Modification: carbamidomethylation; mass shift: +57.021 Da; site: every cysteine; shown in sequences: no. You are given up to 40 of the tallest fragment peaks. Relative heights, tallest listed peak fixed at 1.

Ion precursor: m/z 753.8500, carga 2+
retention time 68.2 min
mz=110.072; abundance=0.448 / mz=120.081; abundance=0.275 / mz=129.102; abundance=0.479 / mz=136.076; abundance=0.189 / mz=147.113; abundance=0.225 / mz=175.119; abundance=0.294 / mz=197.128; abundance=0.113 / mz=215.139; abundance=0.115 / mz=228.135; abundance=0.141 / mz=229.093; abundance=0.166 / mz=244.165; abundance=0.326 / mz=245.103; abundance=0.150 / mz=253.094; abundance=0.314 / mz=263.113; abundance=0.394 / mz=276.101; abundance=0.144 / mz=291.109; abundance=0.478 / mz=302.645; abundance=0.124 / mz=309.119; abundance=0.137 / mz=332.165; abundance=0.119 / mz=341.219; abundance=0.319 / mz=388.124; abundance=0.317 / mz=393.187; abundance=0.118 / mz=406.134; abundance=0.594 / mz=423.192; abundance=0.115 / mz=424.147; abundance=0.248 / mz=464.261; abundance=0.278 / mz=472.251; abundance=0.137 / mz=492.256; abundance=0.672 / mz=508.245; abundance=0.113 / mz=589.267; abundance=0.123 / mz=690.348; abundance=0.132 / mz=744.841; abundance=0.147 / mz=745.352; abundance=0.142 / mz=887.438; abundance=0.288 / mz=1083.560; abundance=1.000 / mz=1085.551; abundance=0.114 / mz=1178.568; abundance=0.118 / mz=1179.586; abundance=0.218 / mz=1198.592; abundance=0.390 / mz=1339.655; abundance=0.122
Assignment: [Acetyl]-EHDPVGQMVNNPK
Assignment confidence: 99%
Modified residues: acetylation on the N-terminus
Backbone bonds with an ion: 6 of 12
From protein: Exportin-2 (CSE1L, P55060)
Residues: 913-925
Species: Homo sapiens
Neutral mass: 1505.685 Da
Explained peaks:
- 1083.560: y10
- 406.134: b3-18
- 129.102: y1-18
- 291.109: b2-18
- 110.072: imm H
- 1198.592: y11
- 244.165: y2
- 253.094: internal HD
- 887.438: y8
- 424.147: b3
- 147.113: y1
- 229.093: internal NN
- 744.841: precursor-18(2+)
- 472.251: y4
- 309.119: b2
- 197.128: internal PV

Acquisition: Species of origin: Homo sapiens. The proteins underwent trypsin digestion. How were the ions fragmented? By HCD.